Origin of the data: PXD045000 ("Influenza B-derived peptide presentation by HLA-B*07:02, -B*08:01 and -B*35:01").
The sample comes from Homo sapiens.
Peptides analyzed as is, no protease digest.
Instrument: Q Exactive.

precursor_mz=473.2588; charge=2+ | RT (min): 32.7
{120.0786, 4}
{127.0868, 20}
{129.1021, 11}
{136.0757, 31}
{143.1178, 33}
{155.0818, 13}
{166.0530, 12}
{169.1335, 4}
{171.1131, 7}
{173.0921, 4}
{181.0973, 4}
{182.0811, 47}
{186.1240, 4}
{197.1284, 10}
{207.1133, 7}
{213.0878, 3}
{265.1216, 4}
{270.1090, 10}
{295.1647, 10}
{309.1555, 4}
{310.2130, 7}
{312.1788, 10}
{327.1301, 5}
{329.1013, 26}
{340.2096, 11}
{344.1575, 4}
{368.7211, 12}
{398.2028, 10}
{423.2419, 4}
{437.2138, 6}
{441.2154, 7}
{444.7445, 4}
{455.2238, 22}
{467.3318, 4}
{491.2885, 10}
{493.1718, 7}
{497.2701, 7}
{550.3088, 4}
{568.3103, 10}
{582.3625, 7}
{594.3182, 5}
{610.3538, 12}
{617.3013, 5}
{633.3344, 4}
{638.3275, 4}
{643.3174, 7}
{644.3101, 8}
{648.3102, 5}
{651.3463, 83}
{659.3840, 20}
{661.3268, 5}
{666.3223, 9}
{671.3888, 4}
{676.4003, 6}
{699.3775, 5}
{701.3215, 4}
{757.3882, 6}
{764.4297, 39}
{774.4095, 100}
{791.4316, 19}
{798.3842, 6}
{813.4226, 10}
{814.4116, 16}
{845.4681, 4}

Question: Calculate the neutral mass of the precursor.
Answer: The value is 944.503 Da, the product of (m/z − 1.00728) and 2.

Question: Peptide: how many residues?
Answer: A total of 9 residues.

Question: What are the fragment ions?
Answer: 182.0811 (y1), 295.1647 (y2), 491.2885 (y4), 676.4003 (y6), 791.4316 (y7), 444.7445 (y8^2), 155.0818 (b2), 270.1090 (b3), 327.1301 (b4), 455.2238 (b5), 651.3463 (b7), 764.4297 (b8), 659.3840 (y6-NH3), 774.4095 (y7-NH3), 437.2138 (b5-H2O), 633.3344 (b7-H2O), 127.0868 (a2), 169.1335 (int. PV-CO), 186.1240 (int. GK), 197.1284 (int. PV), 213.0878 (int. PD), 310.2130 (int. PVI), 398.2028 (int. PDGK), 136.0757 (imm. Y)

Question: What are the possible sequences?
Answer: GPDGKPVIY
Match confidence: 0.99
Next best: none

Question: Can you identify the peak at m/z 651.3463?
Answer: m/z 651.3463 is due to b7, that is, the first 7 residues (GPDGKPV), charge 1+.

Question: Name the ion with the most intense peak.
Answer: m/z 774.4095, ion y7-NH3, the last 7 residues (DGKPVIY), charge 1+ after loss of ammonia.

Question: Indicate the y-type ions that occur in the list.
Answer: y1, y2, y4, y6, y7 and y8.

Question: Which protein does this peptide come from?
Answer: 1-phosphatidylinositol 4,5-bisphosphate phosphodiesterase gamma-2 (PLCG2, P16885), residues 363 to 371.